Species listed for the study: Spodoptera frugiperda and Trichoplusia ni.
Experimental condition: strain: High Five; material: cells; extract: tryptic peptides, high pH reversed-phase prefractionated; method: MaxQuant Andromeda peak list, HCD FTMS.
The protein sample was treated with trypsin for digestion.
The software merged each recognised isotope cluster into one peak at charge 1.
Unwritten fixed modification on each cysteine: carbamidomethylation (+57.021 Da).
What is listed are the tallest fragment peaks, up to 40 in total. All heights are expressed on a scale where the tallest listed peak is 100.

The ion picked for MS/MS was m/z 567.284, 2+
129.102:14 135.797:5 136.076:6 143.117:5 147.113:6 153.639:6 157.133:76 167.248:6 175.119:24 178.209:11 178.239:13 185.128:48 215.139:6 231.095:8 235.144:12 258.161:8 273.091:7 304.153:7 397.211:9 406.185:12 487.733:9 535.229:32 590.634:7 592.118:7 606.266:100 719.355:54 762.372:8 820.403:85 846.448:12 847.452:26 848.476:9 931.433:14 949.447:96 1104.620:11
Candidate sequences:
1. ALETLAECAR (confidence 99%)
Chemical formula: C46H80N14O17S | Calculated monoisotopic mass: 1132.5547 Da | Matched intensity: 74% | Bond coverage: 7 of 9 | Neutral mass: 1132.553 Da | Stretches of unproven order: A1-L2, C8-A9
Peak assignments: 175.119 -> y1+; 406.185 -> y3+; 535.229 -> y4+; 606.266 -> y5+; 719.355 -> y6+; 820.403 -> y7+; 949.447 -> y8+; 185.128 -> b2+; 931.433 -> y8-H2O+; 397.211 -> b4-H2O+; 157.133 -> a2+; 215.139 -> internal-TL; 231.095 -> internal-ET